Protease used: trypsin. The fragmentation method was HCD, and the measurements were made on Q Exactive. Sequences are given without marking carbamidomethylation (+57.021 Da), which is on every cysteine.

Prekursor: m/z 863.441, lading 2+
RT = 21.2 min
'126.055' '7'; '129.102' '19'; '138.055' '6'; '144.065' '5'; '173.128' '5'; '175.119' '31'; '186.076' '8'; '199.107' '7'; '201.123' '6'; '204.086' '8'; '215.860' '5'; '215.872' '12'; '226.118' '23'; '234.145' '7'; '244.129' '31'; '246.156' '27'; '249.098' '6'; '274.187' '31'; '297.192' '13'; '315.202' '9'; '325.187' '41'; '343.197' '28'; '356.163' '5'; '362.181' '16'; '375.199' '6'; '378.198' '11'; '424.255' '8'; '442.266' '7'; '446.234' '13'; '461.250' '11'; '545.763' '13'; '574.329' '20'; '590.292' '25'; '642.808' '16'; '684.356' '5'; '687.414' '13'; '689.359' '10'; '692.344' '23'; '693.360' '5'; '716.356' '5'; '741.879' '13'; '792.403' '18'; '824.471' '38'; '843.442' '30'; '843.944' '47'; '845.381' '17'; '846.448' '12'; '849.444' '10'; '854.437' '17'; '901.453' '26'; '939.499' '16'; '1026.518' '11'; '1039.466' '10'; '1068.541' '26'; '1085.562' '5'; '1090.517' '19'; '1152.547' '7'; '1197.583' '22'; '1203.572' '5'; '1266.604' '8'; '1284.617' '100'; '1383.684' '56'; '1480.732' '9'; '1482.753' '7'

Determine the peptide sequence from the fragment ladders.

At charge 2+, a precursor m/z of 863.441 gives a neutral mass of 1724.867 Da.

Beginning at water plus a proton (19.018), read the y ions from the C-terminus:
y1 175.119: +156.101 = R
y2 246.156: +71.037 = A
y3 375.199: +129.043 = E
y4 446.234: +71.035 = A
y5 574.329: +128.095 = K
y6 687.414: +113.085 = L/I
y7 824.471: +137.057 = H
y8 939.499: +115.028 = D
y9 1068.541: +129.042 = E
y10 1197.583: +129.042 = E
y11 1284.617: +87.034 = S
y12 1383.684: +99.067 = V
y13 1482.753: +99.069 = V
Gap between the last y ion and the whole peptide (MH+): 243.12 = maybe D + K, or R + S; order not shown

b series | from N-terminus | start H+ (1.007):
b ion 244.129: +243.122 = maybe D + K, or R + S; order not shown
b ion 343.197: +99.068 = V
b ion 442.266: +99.069 = V
b ion 1039.466: +597.200 = a gap, not read here
b ion 1152.547: +113.081 = L/I
b ion 1480.732: +328.185 = a gap, not read here
Going from the last b ion to the whole peptide (MH+ minus water): 227.13 = maybe A + R, or L/I + N, or Q + V; order not shown

Combined: <243.122>VVSEEDHLKAEAR. These steps give only the mass of each gap. L stands for leucine or isoleucine, which have the same mass.

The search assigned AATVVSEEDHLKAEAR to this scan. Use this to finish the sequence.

243.122 = AAT (calculated 243.122)
Total: 1724.869 Da calculated, 1724.867 Da from the precursor.

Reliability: 99%
Peak labels: 175.12 -> y1; 246.16 -> y2; 375.20 -> y3; 446.23 -> y4; 574.33 -> y5; 687.41 -> y6; 824.47 -> y7; 939.50 -> y8; 1068.54 -> y9; 1197.58 -> y10; 1284.62 -> y11; 642.81 -> y11(2+); 1383.68 -> y12; 692.34 -> y12(2+); 1482.75 -> y13; 741.88 -> y13(2+); 792.40 -> y14(2+); 244.13 -> b3; 343.20 -> b4; 442.27 -> b5; 1039.47 -> b10; 1152.55 -> b11; 1480.73 -> b14; 461.25 -> y8-H2O(2+); 590.29 -> y10-H2O(2+); 1266.60 -> y11-H2O; 226.12 -> b3-H2O; 325.19 -> b4-H2O; 424.26 -> b5-H2O; 315.20 -> a4; 854.44 -> precursor-H2O(2+); 173.13 -> TV-CO internal; 201.12 -> TV internal